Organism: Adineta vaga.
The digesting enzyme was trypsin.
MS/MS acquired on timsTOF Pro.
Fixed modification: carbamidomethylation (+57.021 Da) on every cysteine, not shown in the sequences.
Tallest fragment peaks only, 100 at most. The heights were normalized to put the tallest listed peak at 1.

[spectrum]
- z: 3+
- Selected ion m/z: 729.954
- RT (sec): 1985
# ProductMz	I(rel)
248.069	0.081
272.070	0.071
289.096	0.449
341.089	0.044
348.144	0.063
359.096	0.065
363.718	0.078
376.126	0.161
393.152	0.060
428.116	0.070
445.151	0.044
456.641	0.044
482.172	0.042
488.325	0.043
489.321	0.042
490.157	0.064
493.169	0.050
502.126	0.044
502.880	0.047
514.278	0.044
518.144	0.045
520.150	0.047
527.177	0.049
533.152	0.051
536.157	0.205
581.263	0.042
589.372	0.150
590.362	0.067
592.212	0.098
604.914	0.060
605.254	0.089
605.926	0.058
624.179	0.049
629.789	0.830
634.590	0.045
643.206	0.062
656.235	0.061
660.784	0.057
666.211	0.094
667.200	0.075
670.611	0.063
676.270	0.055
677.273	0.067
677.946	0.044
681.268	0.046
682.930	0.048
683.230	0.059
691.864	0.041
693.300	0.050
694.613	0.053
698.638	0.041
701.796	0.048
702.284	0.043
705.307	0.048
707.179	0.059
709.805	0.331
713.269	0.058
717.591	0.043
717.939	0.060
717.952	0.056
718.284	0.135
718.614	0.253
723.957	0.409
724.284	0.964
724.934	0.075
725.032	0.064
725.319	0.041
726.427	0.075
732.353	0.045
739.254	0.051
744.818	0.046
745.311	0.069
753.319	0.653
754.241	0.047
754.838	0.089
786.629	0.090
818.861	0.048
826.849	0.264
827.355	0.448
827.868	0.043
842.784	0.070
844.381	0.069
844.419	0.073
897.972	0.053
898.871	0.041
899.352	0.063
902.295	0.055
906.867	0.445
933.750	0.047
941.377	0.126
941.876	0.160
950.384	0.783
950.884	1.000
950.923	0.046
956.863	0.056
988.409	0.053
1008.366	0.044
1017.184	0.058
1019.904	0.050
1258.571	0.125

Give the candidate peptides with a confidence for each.
CQSCFSCPCCN[Deamidated]HTLVTR
Estimated probability: 0.99

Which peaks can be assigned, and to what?
950.884: y15(2+)+i | 724.284: prec-NH3(3+) | 629.789: y10(2+) | 950.384: y15(2+) | 753.319: y12(2+) | 289.096: b2 | 827.355: y13(2+)+i | 906.867: y14(2+) | 723.957: prec-H2O(3+) | 709.805: y11(2+) | 826.849: y13(2+) | 536.157: b4 | 376.126: b3 | 941.876: y15-NH3(2+) | 589.372: y5 | 941.377: y15-H2O(2+) | 1258.571: y10 | 666.211: b5-NH3 | 605.254: y14(3+)+i | 248.069: SC internal | 363.718: y6(2+) | 726.427: y6 | 272.070: b2-NH3 | 359.096: b3-NH3 | 604.914: y14(3+) | 683.230: b5 | 956.863: b15(2+) | 533.152: PCCN[Deamidated] internal | 744.818: y12-NH3(2+) | 518.144: b4-H2O | 488.325: y4 | 482.172: SCFS internal | 581.263: y9(2+)